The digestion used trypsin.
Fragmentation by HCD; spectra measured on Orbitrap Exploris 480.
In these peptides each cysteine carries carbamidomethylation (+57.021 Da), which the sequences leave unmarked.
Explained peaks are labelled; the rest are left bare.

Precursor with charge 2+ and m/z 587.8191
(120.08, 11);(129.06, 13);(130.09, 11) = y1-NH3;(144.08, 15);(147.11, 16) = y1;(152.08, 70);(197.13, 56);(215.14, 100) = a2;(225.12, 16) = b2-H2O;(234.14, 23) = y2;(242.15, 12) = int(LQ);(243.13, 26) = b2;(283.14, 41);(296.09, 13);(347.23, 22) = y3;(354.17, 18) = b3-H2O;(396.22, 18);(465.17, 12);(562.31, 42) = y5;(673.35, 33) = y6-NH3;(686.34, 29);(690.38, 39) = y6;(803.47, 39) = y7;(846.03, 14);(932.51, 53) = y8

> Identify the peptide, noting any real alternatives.
  EIELQSQLSK (very high)

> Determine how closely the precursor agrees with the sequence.
The calculated value is m/z 587.8193, and the resulting error is -0.4 ppm.

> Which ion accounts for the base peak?
At m/z 215.14 the ion is a2, which denotes the first 2 residues (EI), charge 1+, minus CO.

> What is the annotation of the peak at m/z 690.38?
m/z 690.38 is labelled y6, which refers to the last 6 residues (QSQLSK), charge 1+.